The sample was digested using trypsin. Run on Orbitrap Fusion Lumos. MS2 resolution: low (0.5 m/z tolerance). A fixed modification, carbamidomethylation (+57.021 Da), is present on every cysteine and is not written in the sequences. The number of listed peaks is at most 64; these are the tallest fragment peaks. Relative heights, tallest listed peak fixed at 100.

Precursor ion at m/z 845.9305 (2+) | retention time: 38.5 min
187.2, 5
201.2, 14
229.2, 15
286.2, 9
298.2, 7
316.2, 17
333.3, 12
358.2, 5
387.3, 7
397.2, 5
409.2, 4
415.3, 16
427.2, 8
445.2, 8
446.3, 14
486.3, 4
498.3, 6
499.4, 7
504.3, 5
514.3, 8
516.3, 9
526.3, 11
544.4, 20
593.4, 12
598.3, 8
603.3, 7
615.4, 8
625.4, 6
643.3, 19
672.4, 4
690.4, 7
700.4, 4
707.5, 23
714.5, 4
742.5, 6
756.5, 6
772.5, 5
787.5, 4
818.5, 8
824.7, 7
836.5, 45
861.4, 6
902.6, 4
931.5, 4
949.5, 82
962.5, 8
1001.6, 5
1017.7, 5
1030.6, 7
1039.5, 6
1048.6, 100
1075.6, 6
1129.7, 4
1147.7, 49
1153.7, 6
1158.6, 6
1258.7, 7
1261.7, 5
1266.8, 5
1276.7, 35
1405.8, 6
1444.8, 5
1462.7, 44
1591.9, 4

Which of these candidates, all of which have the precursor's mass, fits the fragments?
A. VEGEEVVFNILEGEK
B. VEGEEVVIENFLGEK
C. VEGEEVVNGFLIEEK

B, peptide VEGEEVVIENFLGEK. Tally of matched b and y ions: 14 for A, 18 for B and 13 for C.

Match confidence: 0.99
Fragment annotation: 201.2 a2, 229.2 b2, 286.2 b3, 316.2 y3-NH3, 333.3 y3, 387.3 a4, 397.2 b4-H2O, 415.3 b4, 446.3 y4, 516.3 a5, 526.3 b5-H2O, 544.4 b5, 593.4 y5, 615.4 a6, 625.4 b6-H2O, 643.3 b6, 690.4 y6-NH3, 707.5 y6, 714.5 a7, 742.5 b7, 787.5 y14-H2O++, 818.5 y7-H2O, 836.5 y7, 931.5 y8-H2O, 949.5 y8, 1030.6 y9-H2O, 1048.6 y9, 1129.7 y10-H2O, 1147.7 y10, 1258.7 y11-H2O, 1276.7 y11, 1405.8 y12, 1444.8 y13-H2O, 1462.7 y13, 1591.9 y14